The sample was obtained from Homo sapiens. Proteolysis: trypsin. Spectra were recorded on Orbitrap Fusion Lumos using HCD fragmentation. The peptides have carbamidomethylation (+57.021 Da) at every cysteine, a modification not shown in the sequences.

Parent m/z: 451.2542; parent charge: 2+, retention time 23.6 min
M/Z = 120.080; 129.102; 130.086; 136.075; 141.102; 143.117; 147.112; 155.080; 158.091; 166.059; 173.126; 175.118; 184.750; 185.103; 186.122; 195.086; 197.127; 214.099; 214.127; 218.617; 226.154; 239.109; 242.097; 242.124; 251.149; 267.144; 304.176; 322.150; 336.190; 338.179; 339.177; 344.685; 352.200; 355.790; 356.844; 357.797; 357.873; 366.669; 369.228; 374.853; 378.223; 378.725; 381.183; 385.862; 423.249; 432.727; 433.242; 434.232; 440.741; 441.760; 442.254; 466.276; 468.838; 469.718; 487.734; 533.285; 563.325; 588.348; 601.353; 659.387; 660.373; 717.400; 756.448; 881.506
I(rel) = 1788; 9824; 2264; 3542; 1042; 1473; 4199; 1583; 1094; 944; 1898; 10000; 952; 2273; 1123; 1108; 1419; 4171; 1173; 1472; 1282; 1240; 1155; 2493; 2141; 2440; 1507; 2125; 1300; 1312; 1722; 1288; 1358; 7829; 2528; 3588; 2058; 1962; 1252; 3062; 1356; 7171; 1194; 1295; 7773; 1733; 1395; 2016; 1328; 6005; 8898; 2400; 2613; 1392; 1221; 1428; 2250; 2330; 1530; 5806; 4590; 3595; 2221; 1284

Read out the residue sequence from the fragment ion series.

The precursor ion (m/z 451.2542, charge 2+) has a neutral mass of 900.494 Da.

Series: y; read from: C-terminus; start: water plus a proton (19.018):
y1 175.118: +156.100 = R
y3 369.228: +194.110 = possibly P + P
y4 466.276: +97.048 = P
y5 563.325: +97.049 = P
y6 660.373: +97.048 = P
y7 717.400: +57.027 = G
The whole peptide (MH+) lies 184.10 above the last y ion, matching a gap that could be P + S

b series (read from the N-terminus; start 1.007, a proton):
b(n) 185.103: +184.096 = a gap that could be P + S
b(n) 242.124: +57.021 = G
b(n) 339.177: +97.053 = P
b(n) 533.285: +194.108 = possibly P + P
Subtract the last b ion from the whole peptide (MH+, less water): 350.21 = unidentified residues

Sequence with mass gaps: <gap 184.096>GPPP<gap 194.110>R.

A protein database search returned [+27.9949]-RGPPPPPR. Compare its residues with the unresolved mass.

184.096 = [+27.9949]-R (calculated 184.096)
194.110 = PP (calculated 194.106)
Calculated mass 900.493 Da; observed 900.494 Da.

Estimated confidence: fairly confident
Peaks accounted for: 158.091 y1-NH3, 175.118 y1, 185.103 b1, 214.127 a2, 218.617 b4 2+, 242.124 b2, 267.144 b5 2+, 322.150 b3-NH3, 339.177 b3, 352.200 y3-NH3, 369.228 y3, 442.254 prec-H2O 2+, 466.276 y4, 533.285 b5, 563.325 y5, 660.373 y6, 717.400 y7